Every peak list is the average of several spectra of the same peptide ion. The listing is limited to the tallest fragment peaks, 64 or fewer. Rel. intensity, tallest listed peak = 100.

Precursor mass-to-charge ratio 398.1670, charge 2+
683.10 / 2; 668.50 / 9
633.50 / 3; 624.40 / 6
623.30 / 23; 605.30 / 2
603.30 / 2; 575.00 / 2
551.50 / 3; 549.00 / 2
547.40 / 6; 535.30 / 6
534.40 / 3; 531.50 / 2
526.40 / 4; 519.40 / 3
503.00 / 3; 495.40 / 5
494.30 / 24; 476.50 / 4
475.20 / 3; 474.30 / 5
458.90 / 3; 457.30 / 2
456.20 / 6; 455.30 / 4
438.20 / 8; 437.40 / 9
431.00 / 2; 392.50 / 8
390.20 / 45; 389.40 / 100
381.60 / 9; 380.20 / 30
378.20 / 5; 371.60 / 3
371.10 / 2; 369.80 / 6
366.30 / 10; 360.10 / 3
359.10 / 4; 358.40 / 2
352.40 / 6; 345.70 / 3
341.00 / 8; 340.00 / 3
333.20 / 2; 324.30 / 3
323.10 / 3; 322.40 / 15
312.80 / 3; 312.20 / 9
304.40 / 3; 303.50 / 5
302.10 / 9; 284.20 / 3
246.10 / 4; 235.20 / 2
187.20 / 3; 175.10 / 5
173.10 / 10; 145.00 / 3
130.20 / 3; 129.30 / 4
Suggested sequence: GDEGDFR
Certainty: 0.99
Theoretical neutral mass: 794.3195 Da
Bonds covered: 5 of 6
Protein: Erythronate-4-phosphate dehydrogenase (pdxB, P05459)
Peak assignments:
  175.10 y1
  322.40 y2
  437.40 y3
  494.30 y4
  623.30 y5
  312.20 y5^2+
  173.10 b2
  302.10 b3
  359.10 b4
  474.30 b5
  605.30 y5-H2O
  284.20 b3-H2O
  456.20 b5-H2O
  603.30 b6-H2O
  389.40 precursor-H2O^2+
  457.30 b5-H2O isotope
  495.40 y4 isotope
  624.40 y5 isotope

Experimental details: The sample is from Escherichia coli. Fragmentation: CID. Fragments were measured at unit resolution, so match them within 0.5 m/z.